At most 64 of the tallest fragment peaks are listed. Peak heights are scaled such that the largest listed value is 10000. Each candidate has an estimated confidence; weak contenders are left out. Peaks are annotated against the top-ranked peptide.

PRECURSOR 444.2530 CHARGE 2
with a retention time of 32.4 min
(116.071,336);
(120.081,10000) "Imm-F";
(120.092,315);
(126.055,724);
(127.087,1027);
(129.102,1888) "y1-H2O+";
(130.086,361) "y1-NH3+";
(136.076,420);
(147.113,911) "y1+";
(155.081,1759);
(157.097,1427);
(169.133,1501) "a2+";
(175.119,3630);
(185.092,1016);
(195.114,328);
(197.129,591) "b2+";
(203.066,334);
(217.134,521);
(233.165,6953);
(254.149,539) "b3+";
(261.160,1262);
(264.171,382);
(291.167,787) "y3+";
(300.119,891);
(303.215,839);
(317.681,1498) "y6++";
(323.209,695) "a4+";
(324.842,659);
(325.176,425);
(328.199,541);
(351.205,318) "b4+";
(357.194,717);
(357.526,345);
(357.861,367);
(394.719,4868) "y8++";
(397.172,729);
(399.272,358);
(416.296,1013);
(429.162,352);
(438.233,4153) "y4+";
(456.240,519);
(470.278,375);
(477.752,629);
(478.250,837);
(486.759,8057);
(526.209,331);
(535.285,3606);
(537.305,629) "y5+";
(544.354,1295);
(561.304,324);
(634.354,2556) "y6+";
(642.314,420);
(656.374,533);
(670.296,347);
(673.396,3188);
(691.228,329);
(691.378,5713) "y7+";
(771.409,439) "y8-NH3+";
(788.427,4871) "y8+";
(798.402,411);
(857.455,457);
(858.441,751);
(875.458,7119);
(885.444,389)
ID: VPGPVFGSK (prob. 0.99)
Elemental formula: C42H66N10O11 | Mass error: +0.2 ppm | Organism: Homo sapiens | Termini: one end was not made by the enzyme | Residues whose order the peaks leave open: G7-S8

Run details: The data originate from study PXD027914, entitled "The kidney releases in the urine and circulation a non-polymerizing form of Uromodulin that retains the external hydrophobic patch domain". Sample species: Homo sapiens. Protein digestion was performed with trypsin. Fragmentation mode: HCD.